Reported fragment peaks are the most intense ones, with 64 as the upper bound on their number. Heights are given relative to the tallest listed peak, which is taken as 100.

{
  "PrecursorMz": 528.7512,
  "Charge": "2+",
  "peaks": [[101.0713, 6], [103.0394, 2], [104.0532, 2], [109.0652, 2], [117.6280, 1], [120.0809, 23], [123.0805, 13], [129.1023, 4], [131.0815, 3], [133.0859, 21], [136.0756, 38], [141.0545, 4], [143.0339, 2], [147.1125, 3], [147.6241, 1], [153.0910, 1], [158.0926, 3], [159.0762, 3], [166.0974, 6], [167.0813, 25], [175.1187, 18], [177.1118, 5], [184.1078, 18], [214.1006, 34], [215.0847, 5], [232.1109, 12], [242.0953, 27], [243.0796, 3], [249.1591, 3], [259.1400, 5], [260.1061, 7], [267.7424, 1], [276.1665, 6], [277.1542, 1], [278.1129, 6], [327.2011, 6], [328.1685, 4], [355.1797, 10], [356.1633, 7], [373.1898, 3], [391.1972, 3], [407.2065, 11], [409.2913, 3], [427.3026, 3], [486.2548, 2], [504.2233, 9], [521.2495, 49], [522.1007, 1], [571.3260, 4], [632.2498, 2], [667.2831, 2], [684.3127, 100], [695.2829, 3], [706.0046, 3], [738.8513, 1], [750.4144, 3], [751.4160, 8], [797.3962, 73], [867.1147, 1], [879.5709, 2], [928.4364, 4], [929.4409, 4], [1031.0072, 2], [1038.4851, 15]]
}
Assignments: y1 at 175.1187, y2 at 276.1665, y3 at 407.2065, y4 at 521.2495, y5 at 684.3127, y6 at 797.3962, y7 at 928.4364, b2 at 260.1061, b3 at 373.1898, y1-NH3 at 158.0926, y2-NH3 at 259.1400, y4-NH3 at 504.2233, y5-NH3 at 667.2831, b2-H2O at 242.0953, b2-NH3 at 243.0796, b3-H2O at 355.1797, b3-NH3 at 356.1633, a1 at 101.0713, a2 at 232.1109, internal-IY-CO at 249.1591, internal-IY at 277.1542, internal-YN at 278.1129, internal-IYN at 391.1972, Imm-M at 104.0532, Imm-Y at 136.0756
Candidate: QMIYNMTR - 99%
Elemental formula: C44H73N13O13S2 | Calculated mass: 1055.4892 Da | Error: -1.3 ppm | Backbone bonds with an ion: 7 of 7 | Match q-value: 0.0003 | Protein match: Polyribonucleotide nucleotidyltransferase (pnp, P72659) | Species: Synechocystis sp. | Precursor neutral mass: 1055.488 Da | Order not fixed by the main ion series: none

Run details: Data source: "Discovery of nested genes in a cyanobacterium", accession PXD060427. Source species: Synechocystis sp. PCC 6803. Sample conditions: strain: PCC 6803 wild type; material: cells; genotype: wild type carrying rhamnose-inducible FLAG-tagged protein plasmid; medium: CD medium, high-density cultivation; time: 24 h after rhamnose induction; extract: anti-FLAG co-immunoprecipitation eluate. The digestion used trypsin. The peptides were measured on Q Exactive HF. Fragment peaks have been charge-reduced to 1+ wherever their charge could be determined.